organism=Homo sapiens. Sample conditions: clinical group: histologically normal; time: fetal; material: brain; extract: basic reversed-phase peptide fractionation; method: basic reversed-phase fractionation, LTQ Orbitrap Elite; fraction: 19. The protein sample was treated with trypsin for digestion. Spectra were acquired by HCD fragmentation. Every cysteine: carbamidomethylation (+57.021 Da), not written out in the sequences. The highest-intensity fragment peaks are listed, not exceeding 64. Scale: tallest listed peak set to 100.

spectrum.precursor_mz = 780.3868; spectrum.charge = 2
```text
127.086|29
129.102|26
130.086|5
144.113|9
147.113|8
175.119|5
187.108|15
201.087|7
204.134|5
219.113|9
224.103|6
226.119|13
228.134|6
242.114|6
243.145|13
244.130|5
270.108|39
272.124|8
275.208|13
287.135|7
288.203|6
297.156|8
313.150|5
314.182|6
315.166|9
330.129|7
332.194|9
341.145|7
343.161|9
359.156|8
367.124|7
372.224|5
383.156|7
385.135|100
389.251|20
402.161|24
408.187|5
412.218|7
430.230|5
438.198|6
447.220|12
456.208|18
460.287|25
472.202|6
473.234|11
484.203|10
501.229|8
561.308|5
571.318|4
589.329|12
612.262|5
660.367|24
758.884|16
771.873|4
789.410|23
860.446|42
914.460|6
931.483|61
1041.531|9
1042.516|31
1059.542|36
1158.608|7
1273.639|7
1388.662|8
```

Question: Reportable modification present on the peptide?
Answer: Yes. Reportable: carbamylation on the N-terminus.

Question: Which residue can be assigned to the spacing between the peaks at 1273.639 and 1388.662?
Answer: For a gap of 115.023, the match is aspartate (D), with residue mass 115.027.

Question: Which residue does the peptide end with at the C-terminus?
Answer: K, lysine.

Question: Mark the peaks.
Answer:
| m/z | ion |
|---|---|
| 147.113 | y1 +K |
| 275.208 | y2 +K |
| 389.251 | y3 +N |
| 460.287 | y4 +A |
| 589.329 | y5 +E |
| 660.367 | y6 +A |
| 789.410 | y7 +E |
| 860.446 | y8 +A |
| 931.483 | y9 +A |
| 1059.542 | y10 +Q |
| 1158.608 | y11 +V |
| 1273.639 | y12 +D |
| 1388.662 | y13 +D |
| 287.135 | b2 +[Carbamyl]-KD |
| 402.161 | b3 +D |
| 501.229 | b4 +V |
| 129.102 | y1-H2O |
| 130.086 | y1-NH3 |
| 372.224 | y3-NH3 |
| 571.318 | y5-H2O |
| 914.460 | y9-NH3 |
| 1041.531 | y10-H2O |
| 1042.516 | y10-NH3 |
| 270.108 | b2-NH3 |
| 385.135 | b3-NH3 |
| 484.203 | b4-NH3 |
| 612.262 | b5-NH3 |
| 144.113 | a1 |
| 473.234 | a4 |
| 771.873 | precursor-NH3 2+ |
| 201.087 | int. AE |
| 228.134 | int. VQ |
| 243.145 | int. NK |
| 272.124 | int. AAE |
| 314.182 | int. ANK |
| 330.129 | int. DDV |
| 343.161 | int. DVQ |

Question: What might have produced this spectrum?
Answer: [Carbamyl]-KDDVQAAEAEANKK - 99%